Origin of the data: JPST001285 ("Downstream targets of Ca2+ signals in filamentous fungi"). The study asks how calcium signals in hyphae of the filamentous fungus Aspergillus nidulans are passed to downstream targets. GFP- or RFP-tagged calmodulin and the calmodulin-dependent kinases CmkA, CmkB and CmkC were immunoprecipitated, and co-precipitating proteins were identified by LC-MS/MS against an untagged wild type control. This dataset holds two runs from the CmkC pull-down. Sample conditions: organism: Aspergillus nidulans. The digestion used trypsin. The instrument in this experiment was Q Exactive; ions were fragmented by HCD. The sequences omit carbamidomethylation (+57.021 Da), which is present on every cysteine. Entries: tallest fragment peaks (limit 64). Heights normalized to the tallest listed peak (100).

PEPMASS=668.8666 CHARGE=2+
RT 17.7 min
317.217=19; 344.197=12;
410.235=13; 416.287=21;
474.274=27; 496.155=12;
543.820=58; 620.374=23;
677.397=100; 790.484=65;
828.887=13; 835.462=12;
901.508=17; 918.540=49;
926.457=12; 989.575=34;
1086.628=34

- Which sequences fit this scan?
  YSPAQIGGFVLGK - 99%

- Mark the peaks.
  m/z 317.217: y3+
m/z 416.287: y4+
m/z 543.820: y11++
m/z 620.374: y6+
m/z 677.397: y7+
m/z 790.484: y8+
m/z 901.508: y9-NH3+
m/z 918.540: y9+
m/z 989.575: y10+
m/z 1086.628: y11+

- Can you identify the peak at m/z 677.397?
  m/z 677.397 corresponds to y7+, i.e. the last 7 residues (GGFVLGK), charge 1+.

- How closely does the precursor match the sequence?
  Theory gives m/z 668.8666; the error is then 0.0 ppm.

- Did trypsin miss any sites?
  No missed cleavages.

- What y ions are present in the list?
  y3, y4, y6, y7, y8, y9, y10 and y11.